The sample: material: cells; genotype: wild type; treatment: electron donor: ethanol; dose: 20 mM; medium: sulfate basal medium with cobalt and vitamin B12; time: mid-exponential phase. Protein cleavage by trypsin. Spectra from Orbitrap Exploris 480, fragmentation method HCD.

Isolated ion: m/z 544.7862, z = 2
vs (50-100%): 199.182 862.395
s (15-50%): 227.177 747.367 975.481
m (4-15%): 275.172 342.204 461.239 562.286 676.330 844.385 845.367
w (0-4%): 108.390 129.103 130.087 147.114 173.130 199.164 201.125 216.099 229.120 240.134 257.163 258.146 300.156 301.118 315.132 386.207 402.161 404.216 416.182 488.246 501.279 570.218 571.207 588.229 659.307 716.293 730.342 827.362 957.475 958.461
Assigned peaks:
147.114,y1
275.172,y2
404.216,y3
461.239,y4
562.286,y5
676.330,y6
747.367,y7
862.395,y8
975.481,y9
488.246,y9^2+
227.177,b2
342.204,b3
129.103,y1-18
130.087,y1-17
257.163,y2-18
258.146,y2-17
386.207,y3-18
659.307,y6-17
730.342,y7-17
844.385,y8-18
845.367,y8-17
957.475,y9-18
958.461,y9-17
199.182,a2
201.125,int(LD-28)
216.099,int(NT)
229.120,int(LD)
300.156,int(LDA)
301.118,int(DAN)
315.132,int(GEQ)
416.182,int(TGEQ)
Top hit: ILDANTGEQK
ID confidence: firm
Next best: none
Modified residues: none; Calculated monoisotopic mass: 1087.5510 Da; Error: +6.3 ppm; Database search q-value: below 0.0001; Source protein: Lipoprotein (C3Y92_02590, A0A4P6HIH3); Measured neutral mass: 1087.558 Da